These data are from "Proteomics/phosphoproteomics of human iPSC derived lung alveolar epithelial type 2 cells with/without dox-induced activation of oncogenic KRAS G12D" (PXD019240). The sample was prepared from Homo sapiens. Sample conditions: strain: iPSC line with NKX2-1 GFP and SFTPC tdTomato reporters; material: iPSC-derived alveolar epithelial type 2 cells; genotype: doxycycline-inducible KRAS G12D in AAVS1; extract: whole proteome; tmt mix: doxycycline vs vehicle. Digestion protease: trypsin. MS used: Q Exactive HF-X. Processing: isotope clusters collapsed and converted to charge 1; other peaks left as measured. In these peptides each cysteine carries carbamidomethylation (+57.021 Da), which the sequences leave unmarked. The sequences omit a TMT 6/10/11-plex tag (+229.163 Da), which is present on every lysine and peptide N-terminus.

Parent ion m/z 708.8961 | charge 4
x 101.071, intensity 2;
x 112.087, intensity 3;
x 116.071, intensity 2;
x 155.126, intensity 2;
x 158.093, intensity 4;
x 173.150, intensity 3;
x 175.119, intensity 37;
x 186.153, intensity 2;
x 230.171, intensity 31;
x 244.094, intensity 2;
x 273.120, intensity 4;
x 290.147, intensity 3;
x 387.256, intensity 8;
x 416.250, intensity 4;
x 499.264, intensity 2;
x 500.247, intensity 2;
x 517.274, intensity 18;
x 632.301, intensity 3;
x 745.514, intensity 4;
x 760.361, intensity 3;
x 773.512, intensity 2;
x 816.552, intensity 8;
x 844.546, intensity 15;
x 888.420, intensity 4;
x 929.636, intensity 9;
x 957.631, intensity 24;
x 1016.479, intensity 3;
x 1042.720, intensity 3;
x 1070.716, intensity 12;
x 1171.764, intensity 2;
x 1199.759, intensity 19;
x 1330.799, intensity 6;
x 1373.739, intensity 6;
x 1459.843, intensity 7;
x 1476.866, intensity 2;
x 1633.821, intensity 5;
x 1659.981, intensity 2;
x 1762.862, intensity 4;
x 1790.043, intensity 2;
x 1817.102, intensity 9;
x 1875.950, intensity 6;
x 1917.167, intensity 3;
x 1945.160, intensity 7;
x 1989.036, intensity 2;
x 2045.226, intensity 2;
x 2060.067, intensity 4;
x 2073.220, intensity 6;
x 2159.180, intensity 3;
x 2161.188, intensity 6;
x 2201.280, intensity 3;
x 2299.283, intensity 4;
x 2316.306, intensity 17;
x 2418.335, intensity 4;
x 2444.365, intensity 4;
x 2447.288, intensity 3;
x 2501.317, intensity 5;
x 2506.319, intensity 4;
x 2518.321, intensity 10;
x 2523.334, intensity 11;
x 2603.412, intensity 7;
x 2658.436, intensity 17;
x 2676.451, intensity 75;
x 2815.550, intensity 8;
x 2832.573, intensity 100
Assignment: WKALIEMEKQQQDQVDR (0.99)
Modified residues: only the fixed ones | Elemental formula: C116[13C]12H209N30[15N]3O36S | Calculated monoisotopic mass: 2831.5572 Da | Precursor mass error: -0.7 ppm | Intensity explained: 72% | Bond coverage: 16 of 16 | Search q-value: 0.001 | Observed mass: 2831.555 Da | Stretches of unproven order: none
What each peak is:
Imm-Q 101.071
Imm-R-NH3 112.087
y1-NH3 158.093
y1 175.119
tag ion 230.171
internal QD 244.094
y2-NH3 273.120
y2 290.147
b2++ 387.256
b1 416.250
y4-H2O 499.264
y4-NH3 500.247
y4 517.274
y5 632.301
a2 745.514
y6 760.361
b2 773.512
a3 816.552
b3 844.546
y7 888.420
a4 929.636
b4 957.631
y8 1016.479
a5 1042.720
b5 1070.716
a6 1171.764
b6 1199.759
b7 1330.799
y9 1373.739
b8 1459.843
y11 1633.821
y12 1762.862
b9 1817.102
y13 1875.950
a10 1917.167
b10 1945.160
y14 1989.036
a11 2045.226
y15 2060.067
b11 2073.220
b12 2201.280
b13-NH3 2299.283
b13 2316.306
b14 2444.365
precursor 2832.573